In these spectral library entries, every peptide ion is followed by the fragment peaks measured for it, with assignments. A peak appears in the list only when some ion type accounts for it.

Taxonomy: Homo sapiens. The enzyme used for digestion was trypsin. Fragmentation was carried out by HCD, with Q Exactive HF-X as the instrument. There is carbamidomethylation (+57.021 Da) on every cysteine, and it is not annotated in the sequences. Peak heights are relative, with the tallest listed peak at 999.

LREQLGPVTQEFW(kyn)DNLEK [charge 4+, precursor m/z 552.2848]
101.071		144 <imm. Q>
102.055		124 <imm. E>
120.081		999 <imm. F>
130.087		88 <y1-17>
147.112		135 <y1>
155.081		145 <internal-GP>
169.134		277 <internal-PV-28>
197.128		125 <internal-PV>
212.101		61 <internal-TQ-18>
230.113		231 <internal-TQ>
253.166		88 <b2-17>
258.110		67 <internal-EQ>
258.143		88 <y2-18>
264.151		83 <b4^2>
270.191		73 <b2>
276.158		67 <y2>
280.164		70 <internal-PVT-18>
298.178		220 <internal-PVT>
359.153		138 <internal-TQE>
389.241		63 <y3>
399.237		88 <b3>
497.784		82 <b9^2>
499.298		144 <a4>
503.280		172 <y4>
527.293		637 <b4>
555.277		222 <internal-PVTQE>
618.311		508 <y5>
640.377		173 <b5>
669.400		67 <a6>
697.401		503 <b6>
755.369		81 <y12^2>
791.351		74 <y6-17>
808.380		337 <y6>
865.526		107 <a8>
893.515		185 <b8>
955.450		187 <y7>
994.578		77 <b9>
1084.485		128 <y8>
1313.589		138 <y10>
How sure: 90%